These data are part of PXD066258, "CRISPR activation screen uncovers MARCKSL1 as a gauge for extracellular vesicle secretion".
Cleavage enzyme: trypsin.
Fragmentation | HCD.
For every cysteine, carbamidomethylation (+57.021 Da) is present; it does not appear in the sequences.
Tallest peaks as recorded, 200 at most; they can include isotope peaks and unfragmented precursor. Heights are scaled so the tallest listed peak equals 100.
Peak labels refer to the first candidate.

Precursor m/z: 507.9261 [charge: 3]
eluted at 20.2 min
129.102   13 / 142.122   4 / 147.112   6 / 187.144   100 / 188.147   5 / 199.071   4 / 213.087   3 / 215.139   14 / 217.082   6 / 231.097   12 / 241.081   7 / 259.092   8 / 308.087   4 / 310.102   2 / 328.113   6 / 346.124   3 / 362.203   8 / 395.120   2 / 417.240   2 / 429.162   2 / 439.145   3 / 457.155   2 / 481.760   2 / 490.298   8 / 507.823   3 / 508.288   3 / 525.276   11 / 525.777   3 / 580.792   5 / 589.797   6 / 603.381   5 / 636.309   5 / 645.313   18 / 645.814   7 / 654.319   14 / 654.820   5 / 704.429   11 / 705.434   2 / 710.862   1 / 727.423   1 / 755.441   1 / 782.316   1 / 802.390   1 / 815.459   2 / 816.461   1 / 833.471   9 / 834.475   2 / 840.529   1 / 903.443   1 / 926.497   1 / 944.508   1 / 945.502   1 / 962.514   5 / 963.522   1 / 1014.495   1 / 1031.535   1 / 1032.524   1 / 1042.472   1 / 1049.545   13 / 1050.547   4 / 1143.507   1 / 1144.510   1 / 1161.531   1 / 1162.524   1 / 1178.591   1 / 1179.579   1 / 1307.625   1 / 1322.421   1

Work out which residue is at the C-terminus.
K (lysine).

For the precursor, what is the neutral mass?
1520.756 Da, the result of (m/z minus 1.00728) times 3.

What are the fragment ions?
147.112 is y1, 362.203 is y3, 490.298 is y4, 603.381 is y5, 704.429 is y6, 833.471 is y7, 417.240 is y7^2, 962.514 is y8, 481.760 is y8^2, 1049.545 is y9, 525.276 is y9^2, 1178.591 is y10, 589.797 is y10^2, 1307.625 is y11, 654.319 is y11^2, 710.862 is y12^2, 215.139 is b2, 580.792 is b10^2, 129.102 is y1-H2O, 815.459 is y7-H2O, 944.508 is y8-H2O, 1031.535 is y9-H2O, 1032.524 is y9-NH3, 645.313 is y11-H2O^2, 187.144 is a2, 199.071 is int ES-H2O, 213.087 is int ET-H2O, 217.082 is int ES, 231.097 is int ET, 241.081 is int EE-H2O, 259.092 is int EE, 328.113 is int EES-H2O, 346.124 is int EES, 188.147 is a2+i, 525.777 is y9^2+i, 645.814 is y11-H2O^2+i, 654.820 is y11^2+i, 705.434 is y6+i, 816.461 is y7-H2O+i, 834.475 is y7+i, 963.522 is y8+i, 1050.547 is y9+i

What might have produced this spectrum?
TIEESEETLKNTK (99%)

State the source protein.
Structural maintenance of chromosomes protein 2 (SMC2, O95347), residues 751 to 763.